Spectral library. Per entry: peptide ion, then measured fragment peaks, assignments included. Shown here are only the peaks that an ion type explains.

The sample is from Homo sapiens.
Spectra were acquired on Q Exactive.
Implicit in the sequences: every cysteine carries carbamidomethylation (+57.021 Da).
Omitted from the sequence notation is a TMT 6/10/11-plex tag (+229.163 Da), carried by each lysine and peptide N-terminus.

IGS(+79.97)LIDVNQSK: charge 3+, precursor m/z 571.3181
101.071 9 Imm-Q
187.108 59 int DV-CO
214.120 8 int VN
215.103 13 int DV
229.119 13 int ID
230.170 71 cleaved tag
243.109 12 int NQ
315.260 6 a1
343.254 12 b1
376.276 100 y1
400.276 11 b2
463.308 97 y2
469.298 31 b3-H3PO4
573.355 7 y3-H2O
574.338 15 y3-NH3
582.382 94 b4-H3PO4
591.368 23 y3
688.383 11 y4-NH3
695.466 14 b5-H3PO4
705.410 10 y4
793.447 5 b5
810.492 46 b6-H3PO4
908.472 7 b6
P(correct): 0.99